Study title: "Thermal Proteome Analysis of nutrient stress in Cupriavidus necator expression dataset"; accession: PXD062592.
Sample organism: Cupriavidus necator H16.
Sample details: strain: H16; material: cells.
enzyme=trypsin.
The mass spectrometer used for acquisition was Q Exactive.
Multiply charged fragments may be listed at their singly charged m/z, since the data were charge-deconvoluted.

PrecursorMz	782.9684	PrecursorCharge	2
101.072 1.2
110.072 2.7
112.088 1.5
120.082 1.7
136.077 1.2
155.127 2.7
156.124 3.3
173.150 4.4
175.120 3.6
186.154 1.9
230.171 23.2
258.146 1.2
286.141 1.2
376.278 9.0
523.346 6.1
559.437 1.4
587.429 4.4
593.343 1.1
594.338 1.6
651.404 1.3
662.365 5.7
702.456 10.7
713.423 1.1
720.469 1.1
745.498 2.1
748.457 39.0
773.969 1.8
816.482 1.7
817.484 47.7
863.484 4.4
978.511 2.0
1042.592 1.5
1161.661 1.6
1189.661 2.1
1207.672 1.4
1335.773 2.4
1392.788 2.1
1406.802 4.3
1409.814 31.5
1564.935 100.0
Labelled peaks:
101.072,imm. Q
120.082,imm. F
230.171,intact tag
376.278,y1
523.346,y2
559.437,a1
587.429,b1
651.404,y3
702.456,b2
748.457,y4
773.969,prec-H2O^2
817.484,b3
863.484,y5
978.511,y6
1042.592,b5
1189.661,b6
1564.935,prec
Putative peptide: [TMT6plex]-K[TMT6plex]DDPQFK[TMT6plex] [very high]
Modified residues: a TMT 6/10/11-plex tag on the N-terminus, a TMT 6/10/11-plex tag on K1 and a TMT 6/10/11-plex tag on K7; Molecular formula: C63[13C]12H120N13[15N]3O19; Monoisotopic mass: 1563.9229 Da; Precursor mass error: -0.4 ppm; Share of listed intensity explained: 76%; Backbone bonds with an ion: 6 of 6; Source protein: ABC-type transporter, periplasmic component: PAAT family (H16_A0472, Q0KEE9); Position in protein: 237-243; Species: Cupriavidus necator; Precursor neutral mass: 1563.922 Da; Order not shown by the fragments: none